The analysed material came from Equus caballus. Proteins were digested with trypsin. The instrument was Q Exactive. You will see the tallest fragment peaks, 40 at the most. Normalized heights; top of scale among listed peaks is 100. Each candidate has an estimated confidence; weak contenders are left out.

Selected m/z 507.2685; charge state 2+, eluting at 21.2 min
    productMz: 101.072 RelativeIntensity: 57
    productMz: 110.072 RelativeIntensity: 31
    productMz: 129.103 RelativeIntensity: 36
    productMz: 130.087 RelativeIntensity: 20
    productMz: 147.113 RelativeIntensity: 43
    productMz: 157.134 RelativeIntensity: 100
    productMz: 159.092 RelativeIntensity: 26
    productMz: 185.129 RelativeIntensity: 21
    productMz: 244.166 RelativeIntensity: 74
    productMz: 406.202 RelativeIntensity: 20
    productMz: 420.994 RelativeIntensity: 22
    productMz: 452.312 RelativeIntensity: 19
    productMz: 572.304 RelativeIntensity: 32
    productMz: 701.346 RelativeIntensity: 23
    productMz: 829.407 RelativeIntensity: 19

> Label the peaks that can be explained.
* 147.11 = y1
* 244.17 = y2
* 572.30 = y5
* 701.35 = y6
* 829.41 = y7
* 185.13 = b2
* 129.10 = y1-18
* 130.09 = y1-17
* 406.20 = y7-18^2+
* 157.13 = a2
* 101.07 = imm(Q)

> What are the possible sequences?
ALQEAEQPK
Probability correct: 99%